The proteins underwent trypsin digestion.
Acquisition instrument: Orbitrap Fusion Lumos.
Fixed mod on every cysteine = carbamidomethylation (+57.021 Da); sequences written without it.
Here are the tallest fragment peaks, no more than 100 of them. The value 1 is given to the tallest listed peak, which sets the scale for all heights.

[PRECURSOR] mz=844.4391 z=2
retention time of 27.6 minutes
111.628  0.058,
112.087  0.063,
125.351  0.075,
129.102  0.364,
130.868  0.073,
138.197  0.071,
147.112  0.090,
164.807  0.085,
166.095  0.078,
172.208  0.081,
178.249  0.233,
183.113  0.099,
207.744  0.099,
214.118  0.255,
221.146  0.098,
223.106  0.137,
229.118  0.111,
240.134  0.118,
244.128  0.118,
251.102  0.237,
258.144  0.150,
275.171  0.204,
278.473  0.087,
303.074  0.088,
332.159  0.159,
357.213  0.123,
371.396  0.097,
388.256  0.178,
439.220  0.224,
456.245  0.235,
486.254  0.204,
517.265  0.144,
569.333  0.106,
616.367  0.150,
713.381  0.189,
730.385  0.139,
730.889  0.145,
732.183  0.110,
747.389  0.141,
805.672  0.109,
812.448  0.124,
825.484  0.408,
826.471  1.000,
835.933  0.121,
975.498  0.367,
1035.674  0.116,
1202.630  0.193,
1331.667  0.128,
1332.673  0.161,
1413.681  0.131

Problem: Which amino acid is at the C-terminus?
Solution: Lysine (K)

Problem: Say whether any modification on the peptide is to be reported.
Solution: No reportable modification.

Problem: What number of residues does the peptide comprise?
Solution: The peptide is 14 residues long.

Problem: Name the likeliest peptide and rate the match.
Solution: LDKENIVELDEDKK [0.99]

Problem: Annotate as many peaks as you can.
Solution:
y1 147.11
y6 747.39
y8 975.50
y10 1202.63
y11 1331.67
y12(2+) 730.39
b2 229.12
b3 357.21
b4 486.25
b6 713.38
b7 812.45
b12 1413.68
y1-H2O 129.10
parent-NH3(2+) 835.93
ENIV internal 456.25
y12(2+) isotope 730.89
y11 isotope 1332.67

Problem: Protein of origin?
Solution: Band 7 protein (CLI71_06175, A0A2A6EFW7), residues 280 to 293 (other genes whose proteins hold it: 7).